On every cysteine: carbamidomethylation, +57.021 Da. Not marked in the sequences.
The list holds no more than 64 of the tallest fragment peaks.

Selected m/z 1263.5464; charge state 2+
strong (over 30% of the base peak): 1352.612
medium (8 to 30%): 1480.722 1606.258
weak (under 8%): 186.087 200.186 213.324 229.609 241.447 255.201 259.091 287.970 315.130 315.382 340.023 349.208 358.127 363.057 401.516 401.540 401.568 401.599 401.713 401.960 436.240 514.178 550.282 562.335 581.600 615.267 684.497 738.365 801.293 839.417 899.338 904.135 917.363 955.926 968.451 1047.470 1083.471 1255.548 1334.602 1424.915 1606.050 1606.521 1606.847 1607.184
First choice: EAEEGTDNAEKPTADETSTNSTTK [90%]
Molecular formula: C99H160N28O49
Calculated monoisotopic mass: 2525.0889 Da
Mass error: -4.2 ppm
Share of listed intensity explained: 65%
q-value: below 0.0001
Neutral mass: 2525.078 Da
Stretches of unproven order: E1-A9, T13-A14, S18-T19, T22-K24
Ions assigned:
internal-NA	186.09
internal-EE	259.09
internal-NAE	315.13
y3	349.21
y4	436.24
y5	550.28
y7	738.37
y8	839.42
b9-H2O	899.34
b9	917.36
y9	968.45
y10	1083.47
y12	1255.55
y13-H2O	1334.60
y13	1352.61
y14	1480.72

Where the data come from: The biological source of the sample is Schistosoma mansoni. The sample: material: esophageal fragment of adult worm; time: adult, 45 days after mouse infection. The proteins had been digested by trypsin. Measured on Q Exactive HF.